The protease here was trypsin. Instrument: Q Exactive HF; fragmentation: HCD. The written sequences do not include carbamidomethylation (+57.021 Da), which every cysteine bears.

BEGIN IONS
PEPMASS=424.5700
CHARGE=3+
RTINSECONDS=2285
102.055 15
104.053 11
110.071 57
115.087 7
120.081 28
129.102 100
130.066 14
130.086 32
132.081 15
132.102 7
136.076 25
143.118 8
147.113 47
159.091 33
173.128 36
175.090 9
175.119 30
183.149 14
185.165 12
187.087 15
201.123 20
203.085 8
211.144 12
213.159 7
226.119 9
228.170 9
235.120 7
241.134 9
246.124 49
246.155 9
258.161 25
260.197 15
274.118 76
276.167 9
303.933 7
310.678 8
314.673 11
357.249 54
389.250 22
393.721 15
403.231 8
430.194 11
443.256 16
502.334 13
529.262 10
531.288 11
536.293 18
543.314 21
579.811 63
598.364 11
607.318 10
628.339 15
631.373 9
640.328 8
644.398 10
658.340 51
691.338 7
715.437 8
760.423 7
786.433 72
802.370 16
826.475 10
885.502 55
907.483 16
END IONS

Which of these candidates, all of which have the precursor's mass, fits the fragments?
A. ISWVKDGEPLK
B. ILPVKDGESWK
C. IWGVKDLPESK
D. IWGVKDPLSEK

It's A: ISWVKDGEPLK. b and y ions with a match: 12 for A, 2 for B, 2 for C and 2 for D.

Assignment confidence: very strong
Assignments: 147.113 y1, 260.197 y2, 357.249 y3, 543.314 y5, 658.340 y6, 786.433 y7, 393.721 y7 2+, 885.502 y8, 443.256 y8 2+, 536.293 y9 2+, 579.811 y10 2+, 201.123 b2, 129.102 y1-H2O, 130.086 y1-NH3, 640.328 y6-H2O, 173.128 a2, 183.149 internal-PL-CO, 211.144 internal-PL, 228.170 internal-VK, 246.124 internal-SW-CO, 274.118 internal-SW, 430.194 internal-KDGE, 102.055 imm E, 159.091 imm W